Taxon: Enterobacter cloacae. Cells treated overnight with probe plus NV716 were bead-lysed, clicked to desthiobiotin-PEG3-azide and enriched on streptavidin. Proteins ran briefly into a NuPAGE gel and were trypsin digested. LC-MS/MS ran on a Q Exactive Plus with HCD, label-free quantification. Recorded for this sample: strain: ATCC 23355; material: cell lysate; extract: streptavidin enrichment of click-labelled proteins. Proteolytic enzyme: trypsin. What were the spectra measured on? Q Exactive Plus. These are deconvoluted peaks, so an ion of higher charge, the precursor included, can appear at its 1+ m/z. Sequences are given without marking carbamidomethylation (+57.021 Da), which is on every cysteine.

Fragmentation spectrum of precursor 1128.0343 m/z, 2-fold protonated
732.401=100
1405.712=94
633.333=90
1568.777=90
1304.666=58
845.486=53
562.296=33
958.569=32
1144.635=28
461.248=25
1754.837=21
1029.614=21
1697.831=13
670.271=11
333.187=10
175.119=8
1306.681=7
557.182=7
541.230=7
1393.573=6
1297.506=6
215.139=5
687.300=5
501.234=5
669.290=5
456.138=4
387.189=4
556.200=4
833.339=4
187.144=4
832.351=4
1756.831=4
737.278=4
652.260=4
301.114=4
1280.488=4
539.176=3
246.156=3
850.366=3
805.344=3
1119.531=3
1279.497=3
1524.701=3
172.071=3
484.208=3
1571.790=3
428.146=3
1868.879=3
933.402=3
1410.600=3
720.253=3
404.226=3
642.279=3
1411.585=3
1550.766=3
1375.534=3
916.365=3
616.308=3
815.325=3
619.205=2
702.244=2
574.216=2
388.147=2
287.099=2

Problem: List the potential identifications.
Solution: LTGDNGEYTCDALIVATGASAR (prob. 99%)

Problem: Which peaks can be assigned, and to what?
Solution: 175.119 y1 +R, 246.156 y2 +A, 333.187 y3 +S, 404.226 y4 +A, 461.248 y5 +G, 562.296 y6 +T, 633.333 y7 +A, 732.401 y8 +V, 845.486 y9 +I, 958.569 y10 +L, 1029.614 y11 +A, 1144.635 y12 +D, 1304.666 y13 +C, 1405.712 y14 +T, 1568.777 y15 +Y, 1697.831 y16 +E, 1754.837 y17 +G, 1868.879 y18 +N, 215.139 b2 +LT, 387.189 b4 +GD, 501.234 b5 +N, 687.300 b7 +GE, 850.366 b8 +Y, 1297.506 b12, 1410.600 b13 +L, 616.308 y7-NH3, 1550.766 y15-H2O, 484.208 b5-NH3, 541.230 b6-NH3, 669.290 b7-H2O, 670.271 b7-NH3, 832.351 b8-H2O, 833.339 b8-NH3, 933.402 b9-H2O, 1279.497 b12-H2O, 1280.488 b12-NH3, 1393.573 b13-NH3, 187.144 a2, 1119.531 precursor-NH3(2+), 172.071 int(NG), 287.099 int(GDN), 301.114 int(NGE), 388.147 int(TGDN)

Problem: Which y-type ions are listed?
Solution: y1, y2, y3, y4, y5, y6, y7, y8, y9, y10, y11, y12, y13, y14, y15, y16, y17 and y18.

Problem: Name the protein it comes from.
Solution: Thioredoxin reductase (trxB, A0A7H8UIK8), residues 97 to 118.

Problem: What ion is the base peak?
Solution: Peak m/z 732.401 -> y8: the last 8 residues (VATGASAR), charge 1+.